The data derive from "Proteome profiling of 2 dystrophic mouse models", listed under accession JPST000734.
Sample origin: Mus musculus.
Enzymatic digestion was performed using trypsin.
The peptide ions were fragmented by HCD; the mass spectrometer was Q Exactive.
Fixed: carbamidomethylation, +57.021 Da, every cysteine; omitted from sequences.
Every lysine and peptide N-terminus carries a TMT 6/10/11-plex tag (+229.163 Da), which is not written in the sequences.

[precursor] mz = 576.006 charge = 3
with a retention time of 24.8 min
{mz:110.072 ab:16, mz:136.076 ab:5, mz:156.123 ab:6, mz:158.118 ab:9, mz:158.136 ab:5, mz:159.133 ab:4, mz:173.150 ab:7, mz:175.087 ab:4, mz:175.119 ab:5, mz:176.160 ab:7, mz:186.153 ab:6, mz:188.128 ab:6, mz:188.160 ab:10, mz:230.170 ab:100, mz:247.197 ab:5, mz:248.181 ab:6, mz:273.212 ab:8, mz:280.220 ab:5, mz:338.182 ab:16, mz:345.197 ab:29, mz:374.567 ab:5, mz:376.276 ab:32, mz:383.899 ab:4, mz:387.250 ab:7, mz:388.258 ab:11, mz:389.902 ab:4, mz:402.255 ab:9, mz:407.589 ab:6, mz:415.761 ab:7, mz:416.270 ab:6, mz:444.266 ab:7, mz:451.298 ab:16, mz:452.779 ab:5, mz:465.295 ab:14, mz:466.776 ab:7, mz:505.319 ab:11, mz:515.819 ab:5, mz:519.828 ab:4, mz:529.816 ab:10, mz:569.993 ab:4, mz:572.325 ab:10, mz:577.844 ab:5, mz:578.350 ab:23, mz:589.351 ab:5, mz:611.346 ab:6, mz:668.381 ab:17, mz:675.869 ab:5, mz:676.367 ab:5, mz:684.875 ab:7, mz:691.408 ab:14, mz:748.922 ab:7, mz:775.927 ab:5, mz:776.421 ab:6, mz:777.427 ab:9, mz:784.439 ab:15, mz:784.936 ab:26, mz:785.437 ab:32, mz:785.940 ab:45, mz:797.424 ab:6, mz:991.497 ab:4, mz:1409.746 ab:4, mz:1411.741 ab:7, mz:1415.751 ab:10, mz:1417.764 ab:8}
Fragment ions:
m/z 376.28: y(1) +K
m/z 505.32: y(2) +E
m/z 668.38: y(3) +Y
m/z 797.42: y(4) +E
m/z 577.84: y(5)++ +K
m/z 691.41: y(7)++ +VQ
m/z 345.20: b(1) +D
m/z 444.27: b(2) +V
m/z 572.33: b(3) +Q
m/z 465.30: b(4)++ +K
m/z 529.82: b(5)++ +E
m/z 611.35: b(6)++ +Y
m/z 675.87: b(7)++ +E
m/z 416.27: a(2)
m/z 136.08: Y immonium
m/z 230.17: tag ion
m/z 676.37: b(7)++ M+1
Sequence: DVQKEYEK
Certainty: 0.99
Modified residues: only the fixed ones
Matched intensity: 39%
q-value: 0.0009
Order not fixed by the main ion series: none